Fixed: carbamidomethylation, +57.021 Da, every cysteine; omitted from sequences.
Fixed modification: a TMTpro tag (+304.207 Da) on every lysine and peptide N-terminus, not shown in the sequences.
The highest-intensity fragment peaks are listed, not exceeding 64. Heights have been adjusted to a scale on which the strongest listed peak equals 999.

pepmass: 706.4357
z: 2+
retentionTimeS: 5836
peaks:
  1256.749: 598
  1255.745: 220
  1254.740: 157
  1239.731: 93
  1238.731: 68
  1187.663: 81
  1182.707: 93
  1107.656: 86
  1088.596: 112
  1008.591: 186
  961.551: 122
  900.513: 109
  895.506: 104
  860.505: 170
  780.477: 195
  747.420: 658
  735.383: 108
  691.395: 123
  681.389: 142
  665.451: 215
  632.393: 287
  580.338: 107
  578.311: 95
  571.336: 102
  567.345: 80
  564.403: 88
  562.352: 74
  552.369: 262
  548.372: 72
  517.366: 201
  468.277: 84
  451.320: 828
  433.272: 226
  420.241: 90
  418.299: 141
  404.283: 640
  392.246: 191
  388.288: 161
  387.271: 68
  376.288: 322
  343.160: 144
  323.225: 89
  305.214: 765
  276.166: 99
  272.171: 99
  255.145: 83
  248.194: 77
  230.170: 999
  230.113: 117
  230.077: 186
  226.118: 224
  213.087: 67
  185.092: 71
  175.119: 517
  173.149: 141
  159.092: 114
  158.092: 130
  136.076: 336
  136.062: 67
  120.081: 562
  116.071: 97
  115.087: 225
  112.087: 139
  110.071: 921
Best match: VLDDLTK (confidence 0.99)
Formula: C51[13C]14H112N10[15N]4O19
Matched intensity: 35%
Bonds covered: 6 of 6
Organism: Homo sapiens
Precursor neutral mass: 1410.857 Da
Order taken from the database: none
Annotation:
- 305.21: cleaved tag
- 376.29: a1
- 404.28: b1
- 451.32: y1
- 517.37: b2
- 552.37: y2
- 632.39: b3
- 665.45: y3
- 747.42: b4
- 780.48: y4
- 860.51: b5
- 895.51: y5
- 961.55: b6
- 1008.59: y6

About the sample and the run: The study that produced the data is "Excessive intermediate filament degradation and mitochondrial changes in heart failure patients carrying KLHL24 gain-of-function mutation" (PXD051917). Organism of origin: Homo sapiens. Protease for the digest: trypsin. Run on Orbitrap Exploris 480, fragmented with HCD.